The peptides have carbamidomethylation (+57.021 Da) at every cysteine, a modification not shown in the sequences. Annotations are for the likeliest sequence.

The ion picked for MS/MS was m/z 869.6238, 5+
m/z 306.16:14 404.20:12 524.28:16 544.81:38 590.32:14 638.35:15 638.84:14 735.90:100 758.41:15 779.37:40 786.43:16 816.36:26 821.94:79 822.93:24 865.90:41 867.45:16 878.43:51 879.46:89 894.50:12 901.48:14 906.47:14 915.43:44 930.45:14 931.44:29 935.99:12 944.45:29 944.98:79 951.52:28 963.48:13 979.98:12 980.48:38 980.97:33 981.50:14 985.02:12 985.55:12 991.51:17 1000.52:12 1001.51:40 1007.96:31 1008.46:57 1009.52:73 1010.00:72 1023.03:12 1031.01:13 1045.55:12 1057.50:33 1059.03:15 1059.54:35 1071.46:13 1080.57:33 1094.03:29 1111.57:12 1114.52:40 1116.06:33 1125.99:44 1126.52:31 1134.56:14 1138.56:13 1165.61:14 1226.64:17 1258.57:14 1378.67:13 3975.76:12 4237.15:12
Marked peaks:
y2: 306.16
y9^2: 544.81
y13^2: 735.90
y14^2: 786.43
b13^2: 816.36
y15^2: 821.94
b14^2: 865.90
y16^2: 879.46
b15^2: 915.43
y17-H2O^2: 935.99
y17^2: 944.98
y18-H2O^2: 1000.52
b17^2: 1007.96
b8-H2O: 1008.46
y18^2: 1009.52
b18^2: 1057.50
y19^2: 1059.03
y19^2 isotope: 1059.54
b19^2: 1114.52
y20^2: 1116.06
y21^2: 1165.61
Candidates, best first:
1. KNHEEEMKEFSNQVVGQVNVEMDATPGIDLTRVLAEMR - fairly high, 90%
Formula: C183H299N53O63S3 | Calculated mass: 4343.0984 Da | From protein: Keratin, type I cytoskeletal 13 (KRT13, P13646) | Protein's organism: Homo sapiens | Residues whose order the peaks leave open: K1-Q13, G16-Q17, P26-D29, L30-E36, M37-R38

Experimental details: Derived from Homo sapiens. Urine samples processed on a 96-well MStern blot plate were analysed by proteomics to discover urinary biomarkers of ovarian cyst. Conditions of this sample: material: urine; method: MStern blot, Q Exactive, 75 min gradient, DDA. Digest: trypsin. MS/MS fragmentation: HCD.